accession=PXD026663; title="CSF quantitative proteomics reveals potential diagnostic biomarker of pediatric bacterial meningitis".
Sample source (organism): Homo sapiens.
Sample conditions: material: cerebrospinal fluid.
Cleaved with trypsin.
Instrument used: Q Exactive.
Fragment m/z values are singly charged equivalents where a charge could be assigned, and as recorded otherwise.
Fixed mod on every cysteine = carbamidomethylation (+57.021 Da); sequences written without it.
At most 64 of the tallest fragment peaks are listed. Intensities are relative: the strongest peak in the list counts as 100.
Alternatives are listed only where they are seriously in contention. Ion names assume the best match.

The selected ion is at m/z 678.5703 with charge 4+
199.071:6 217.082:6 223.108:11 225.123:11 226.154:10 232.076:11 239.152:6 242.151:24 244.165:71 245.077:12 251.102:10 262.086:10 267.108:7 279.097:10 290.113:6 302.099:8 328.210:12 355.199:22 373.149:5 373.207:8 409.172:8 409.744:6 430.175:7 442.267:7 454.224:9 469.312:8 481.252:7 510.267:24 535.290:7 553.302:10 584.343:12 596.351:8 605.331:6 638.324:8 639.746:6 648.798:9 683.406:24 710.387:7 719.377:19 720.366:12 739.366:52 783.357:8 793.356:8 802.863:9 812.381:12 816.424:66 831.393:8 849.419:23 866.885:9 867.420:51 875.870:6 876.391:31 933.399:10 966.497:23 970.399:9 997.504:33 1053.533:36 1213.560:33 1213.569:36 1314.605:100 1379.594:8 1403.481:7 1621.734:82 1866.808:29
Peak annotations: y2+ 244.165, y3+ 373.207, y4+ 510.267, y5+ 638.324, y6+ 739.366, y7+ 867.420, y8+ 966.497, y9+ 1053.533, y10+ 1213.560, y11+ 1314.605, y14+ 1621.734, y16++ 933.399, b2+ 242.151, b4+ 469.312, b5+ 584.343, b6+ 683.406, b8++ 481.252, y3-H2O+ 355.199, y7-H2O+ 849.419, y11-H2O++ 648.798, y15-H2O++ 866.885, b2-NH3+ 225.123, b4-H2O++ 226.154, int. DE-CO 217.082, int. SY-CO 223.108, int. DE 245.077, int. SY 251.102, int. TC 262.086, int. HE 267.108, int. YD 279.097, int. DEG 302.099, int. GSYT 409.172, int. KVDV 442.267
Best match: IQKVDVYDEGSYTCSVQTQHEPK (firm, 99%)
PTMs: only the fixed ones
Chemical formula: C116H179N31O42S
Calculated mass: 2710.2545 Da
Error: -0.9 ppm
Backbone bonds with an ion: 17 of 22
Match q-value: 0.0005
Taxon: Homo sapiens
Observed mass: 2710.252 Da
Residues whose order the peaks leave open: I1-Q2, K3-V4, G10-Y12, P22-K23